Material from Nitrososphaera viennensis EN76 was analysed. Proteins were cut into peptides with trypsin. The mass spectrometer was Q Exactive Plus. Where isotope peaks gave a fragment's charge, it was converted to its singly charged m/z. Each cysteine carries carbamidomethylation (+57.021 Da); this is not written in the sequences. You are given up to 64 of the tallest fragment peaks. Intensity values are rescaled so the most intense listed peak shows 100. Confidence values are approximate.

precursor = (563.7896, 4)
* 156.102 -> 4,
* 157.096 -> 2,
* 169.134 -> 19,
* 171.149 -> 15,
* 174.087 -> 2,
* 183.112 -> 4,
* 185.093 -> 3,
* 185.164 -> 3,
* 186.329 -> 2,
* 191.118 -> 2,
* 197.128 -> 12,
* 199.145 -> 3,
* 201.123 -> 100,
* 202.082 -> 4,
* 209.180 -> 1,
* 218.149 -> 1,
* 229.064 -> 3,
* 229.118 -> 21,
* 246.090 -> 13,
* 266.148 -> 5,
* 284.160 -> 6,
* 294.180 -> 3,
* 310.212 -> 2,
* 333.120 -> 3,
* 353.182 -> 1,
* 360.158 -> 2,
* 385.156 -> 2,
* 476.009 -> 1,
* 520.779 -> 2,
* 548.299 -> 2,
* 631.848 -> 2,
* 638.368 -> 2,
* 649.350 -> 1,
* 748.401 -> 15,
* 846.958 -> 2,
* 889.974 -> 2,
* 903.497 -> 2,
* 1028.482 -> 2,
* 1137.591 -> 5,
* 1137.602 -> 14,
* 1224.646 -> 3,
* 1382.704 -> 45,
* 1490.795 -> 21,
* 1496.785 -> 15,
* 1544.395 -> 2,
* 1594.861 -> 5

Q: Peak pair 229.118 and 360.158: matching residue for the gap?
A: They sit 131.040 apart, and that matches methionine (M) (residue mass 131.040).

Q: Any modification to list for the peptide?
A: Negative.

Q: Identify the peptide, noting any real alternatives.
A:
- DIMNSPVISASPHDTVRDVAK	confident

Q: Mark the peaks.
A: {"218.15": "y2", "903.50": "y8", "520.78": "y9²⁺", "1137.60": "y10", "1224.65": "y11", "1382.70": "y13", "748.40": "y14²⁺", "1594.86": "y15", "889.97": "y17²⁺", "229.12": "b2", "360.16": "b3", "201.12": "a2", "157.10": "internal SP-CO", "169.13": "internal PV-CO", "174.09": "internal NS-CO", "185.09": "internal SP", "197.13": "internal PV", "202.08": "internal NS", "246.09": "internal MN", "266.15": "internal SPV-H2O", "284.16": "internal SPV", "310.21": "internal PVI"}